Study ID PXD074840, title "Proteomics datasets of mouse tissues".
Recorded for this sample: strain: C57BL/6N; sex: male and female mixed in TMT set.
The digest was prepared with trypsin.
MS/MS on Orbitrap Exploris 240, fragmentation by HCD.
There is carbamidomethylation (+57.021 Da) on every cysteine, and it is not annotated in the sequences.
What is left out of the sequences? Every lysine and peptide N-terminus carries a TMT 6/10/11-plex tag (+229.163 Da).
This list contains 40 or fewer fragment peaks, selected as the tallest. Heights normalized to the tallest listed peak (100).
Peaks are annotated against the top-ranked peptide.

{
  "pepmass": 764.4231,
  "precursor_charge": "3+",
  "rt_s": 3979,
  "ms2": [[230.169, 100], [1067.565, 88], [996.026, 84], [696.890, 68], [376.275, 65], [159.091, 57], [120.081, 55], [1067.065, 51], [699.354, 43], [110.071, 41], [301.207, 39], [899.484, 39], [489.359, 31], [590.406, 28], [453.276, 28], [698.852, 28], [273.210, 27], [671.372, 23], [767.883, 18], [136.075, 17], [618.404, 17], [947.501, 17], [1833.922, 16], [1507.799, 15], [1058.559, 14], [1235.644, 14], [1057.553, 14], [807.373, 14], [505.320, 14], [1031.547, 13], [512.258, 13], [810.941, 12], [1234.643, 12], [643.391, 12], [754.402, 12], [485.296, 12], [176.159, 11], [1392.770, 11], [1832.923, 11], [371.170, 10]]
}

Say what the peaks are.
376.275 -> y1 +K, 505.320 -> y2 +E, 618.404 -> y3 +L, 453.276 -> y5^2 +MR, 1392.770 -> y10, 696.890 -> y10^2, 1507.799 -> y11 +D, 754.402 -> y11^2, 810.941 -> y12^2 +I, 947.501 -> y14^2 +SW, 996.026 -> y15^2 +P, 301.207 -> b1 +A, 485.296 -> b3 +PS, 671.372 -> b4 +W, 899.484 -> b6 +ID, 1057.553 -> b8 +TG, 273.210 -> a1, 371.170 -> internal-PSW, 159.091 -> immonium W, 230.169 -> whole tag, 1058.559 -> b8 13C

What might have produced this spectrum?
APSWIDTGLSEMRLEK
Match probability: 0.99

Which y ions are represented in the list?
y1, y2, y3, y5, y10, y11, y12, y14 and y15.

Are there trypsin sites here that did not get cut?
1 missed, following R13.

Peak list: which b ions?
b1, b3, b4, b6 and b8.

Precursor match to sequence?
Theoretical m/z 764.4205; mass error +3.4 ppm.